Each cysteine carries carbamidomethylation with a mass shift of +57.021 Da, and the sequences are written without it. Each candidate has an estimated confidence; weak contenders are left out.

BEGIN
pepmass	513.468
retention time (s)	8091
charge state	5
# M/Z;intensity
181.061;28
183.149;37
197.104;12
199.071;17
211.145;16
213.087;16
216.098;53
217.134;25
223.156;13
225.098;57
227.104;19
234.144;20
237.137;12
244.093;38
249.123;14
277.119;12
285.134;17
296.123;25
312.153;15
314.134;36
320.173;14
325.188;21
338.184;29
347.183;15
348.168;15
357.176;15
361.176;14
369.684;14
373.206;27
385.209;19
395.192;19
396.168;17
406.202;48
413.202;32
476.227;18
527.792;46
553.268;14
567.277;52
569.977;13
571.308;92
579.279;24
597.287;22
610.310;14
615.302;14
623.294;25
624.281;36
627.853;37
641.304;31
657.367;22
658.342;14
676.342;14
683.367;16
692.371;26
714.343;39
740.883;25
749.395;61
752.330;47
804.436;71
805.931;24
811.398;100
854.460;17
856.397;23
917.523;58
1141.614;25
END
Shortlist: {"SQQVHFEPLNEISHIFRQPEK": "secure"}
Elemental formula: C115H175N33O34
Calculated monoisotopic mass: 2562.2979 Da
Share of listed intensity explained: 41%
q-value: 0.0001
Protein match: Dolichyl-diphosphooligosaccharide--protein glycosyltransferase subunit 2 (ostd-1, P91390)
Taxon: Caenorhabditis elegans
Measured neutral mass: 2562.304 Da
Order not shown by the fragments: S1-Q2, Q3-E7, R17-Q18, P19-K21
Marked peaks: 199.07 is b2-NH3, 216.10 is b2, 320.17 is int(ISH-H2O), 325.19 is int(PLN), 338.18 is int(ISH), 357.18 is int(LNE), 373.21 is y3, 527.79 is y8++, 569.98 is y14+++, 571.31 is y9++, 627.85 is y10++, 657.37 is y5, 683.37 is y11-H2O++, 692.37 is y11++, 740.88 is y12-NH3++, 749.40 is y12++, 804.44 is y6, 805.93 is y13++, 854.46 is y14++, 856.40 is b7, 917.52 is y7, 1141.61 is y9
Probable co-eluting peptide: TTPDTVIPFGFESK, charge 3, m/z 513.60; its peaks: 234.14 is y2, 567.28 is y5, 615.30 is b6, 714.34 is y6, 811.40 is y7

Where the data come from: Species in the dataset: Caenorhabditis elegans and Homo sapiens. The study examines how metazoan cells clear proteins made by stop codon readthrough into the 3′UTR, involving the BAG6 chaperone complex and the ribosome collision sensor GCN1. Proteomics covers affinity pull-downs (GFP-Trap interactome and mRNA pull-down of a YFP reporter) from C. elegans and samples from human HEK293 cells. The peptides result from digestion with trypsin. The peptide ions were fragmented by HCD; the mass spectrometer was Q Exactive HF.